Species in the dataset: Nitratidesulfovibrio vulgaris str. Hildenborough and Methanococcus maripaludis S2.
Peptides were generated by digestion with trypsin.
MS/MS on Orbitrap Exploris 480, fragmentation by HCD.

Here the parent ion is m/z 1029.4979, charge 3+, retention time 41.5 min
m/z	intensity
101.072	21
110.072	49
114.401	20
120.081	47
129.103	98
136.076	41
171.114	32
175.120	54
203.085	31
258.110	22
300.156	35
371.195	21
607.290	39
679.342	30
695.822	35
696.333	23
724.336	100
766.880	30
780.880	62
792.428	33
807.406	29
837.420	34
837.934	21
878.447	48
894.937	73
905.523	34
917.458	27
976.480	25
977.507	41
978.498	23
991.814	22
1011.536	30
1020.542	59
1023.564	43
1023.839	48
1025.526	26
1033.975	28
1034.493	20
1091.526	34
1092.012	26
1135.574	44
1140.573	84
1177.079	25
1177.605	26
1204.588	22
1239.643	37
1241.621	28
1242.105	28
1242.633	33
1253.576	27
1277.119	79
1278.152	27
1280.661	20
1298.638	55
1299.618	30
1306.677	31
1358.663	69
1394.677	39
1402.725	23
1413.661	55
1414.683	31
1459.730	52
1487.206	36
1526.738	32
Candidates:
1) IGEAYAEYRAEHGLLDYDDLLFEVER: 0.99
Mods: none
Formula: C139H204N34O46
Calculated monoisotopic mass: 3085.4669 Da
Error: +1.6 ppm
Bonds covered: 19 of 25
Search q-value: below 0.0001
Protein: DNA 3'-5' helicase (DVU_0156, Q72FQ7)
Position in protein: 177-202
Observed mass: 3085.472 Da
Peak annotations:
m/z 110.07: Imm-H
m/z 120.08: Imm-F
m/z 136.08: Imm-Y
m/z 171.11: b2
m/z 175.12: y1
m/z 258.11: GEA internal
m/z 300.16: b3
m/z 371.20: b4
m/z 679.34: y5
m/z 695.82: b12^2
m/z 724.34: b13^2
m/z 780.88: b14^2
m/z 792.43: y6
m/z 837.42: b15^2
m/z 894.94: b16^2
m/z 905.52: y7
m/z 917.46: y15^2
m/z 976.48: b17^2
m/z 1020.54: y8
m/z 1023.84: precursor-NH3^3
m/z 1033.98: b18^2
m/z 1135.57: y9
m/z 1177.08: y19^2
m/z 1204.59: b21^2
m/z 1241.62: y20^2
m/z 1253.58: b11
m/z 1277.12: y21^2
m/z 1298.64: y10
m/z 1358.66: y22^2
m/z 1413.66: y11
m/z 1487.21: y25^2
m/z 1526.74: y12